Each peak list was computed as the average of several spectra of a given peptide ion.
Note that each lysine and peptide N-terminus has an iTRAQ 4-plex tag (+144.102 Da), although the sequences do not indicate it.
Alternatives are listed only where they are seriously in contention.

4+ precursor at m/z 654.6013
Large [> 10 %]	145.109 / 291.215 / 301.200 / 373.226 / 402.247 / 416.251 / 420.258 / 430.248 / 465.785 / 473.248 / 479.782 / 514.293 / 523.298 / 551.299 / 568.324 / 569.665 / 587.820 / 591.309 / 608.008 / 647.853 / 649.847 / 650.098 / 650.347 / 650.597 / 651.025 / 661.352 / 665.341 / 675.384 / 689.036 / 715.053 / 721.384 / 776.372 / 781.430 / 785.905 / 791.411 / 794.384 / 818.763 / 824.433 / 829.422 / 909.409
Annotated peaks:
291.215 → y1
420.258 → y2
551.299 → y3
665.341 → y4
794.384 → y5
909.409 → y6
591.309 → y7^2
647.853 → y8^2
721.384 → y9^2
785.905 → y10^2
829.422 → y11^2
715.053 → y14^3
791.411 → y16^3
473.248 → b3
373.226 → b4^2
430.248 → b5^2
479.782 → b6^2
523.298 → b7^2
587.820 → b8^2
661.352 → b9^2
569.665 → b11^3
608.008 → b12^3
651.025 → b13^3
689.036 → b14^3
402.247 → y2-18
776.372 → y5-18
514.293 → b7-18^2
650.098 → precursor-18^4
650.347 → precursor-17^4
145.109 → cleaved tag
650.597 → precursor-17^4+i
Plausible peptides:
1) VNDKNVSEFLKDENMEK (0.99)
Theoretical neutral mass: 2614.3760 Da | Bonds covered: 15 of 16 | Species: Plasmodium falciparum

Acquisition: The material is from Plasmodium falciparum. Method used for fragmentation: HCD.